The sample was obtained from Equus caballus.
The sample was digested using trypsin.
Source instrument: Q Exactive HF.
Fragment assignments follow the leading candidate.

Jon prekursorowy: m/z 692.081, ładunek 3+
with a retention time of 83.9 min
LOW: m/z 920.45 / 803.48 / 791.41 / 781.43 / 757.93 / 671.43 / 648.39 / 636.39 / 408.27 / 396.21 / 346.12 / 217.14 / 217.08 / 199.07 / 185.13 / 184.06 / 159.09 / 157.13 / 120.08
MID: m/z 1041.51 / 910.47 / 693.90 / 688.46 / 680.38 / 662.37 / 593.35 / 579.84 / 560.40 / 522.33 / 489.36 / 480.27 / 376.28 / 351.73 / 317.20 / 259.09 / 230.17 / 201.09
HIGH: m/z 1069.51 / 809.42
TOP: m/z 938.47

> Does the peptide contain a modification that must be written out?
Yes, specifically a TMT 6/10/11-plex tag on the N-terminus, a TMT 6/10/11-plex tag on K1 and a TMT 6/10/11-plex tag on K12.

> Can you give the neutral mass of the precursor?
Using (m/z − 1.00728) × 3, the mass is 2073.221 Da.

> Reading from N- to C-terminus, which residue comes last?
K, lysine.

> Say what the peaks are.
- 376.28: y1
- 489.36: y2
- 560.40: y3
- 688.46: y4
- 803.48: y5
- 351.73: b2^2
- 408.27: b3^2
- 522.33: b5^2
- 579.84: b6^2
- 636.39: b7^2
- 693.90: b8^2
- 757.93: b9^2
- 671.43: y4-NH3
- 230.17: tag ion

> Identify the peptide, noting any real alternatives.
* (+229.16)-K(+229.16)DLLDDLDQALK(+229.16) (99%)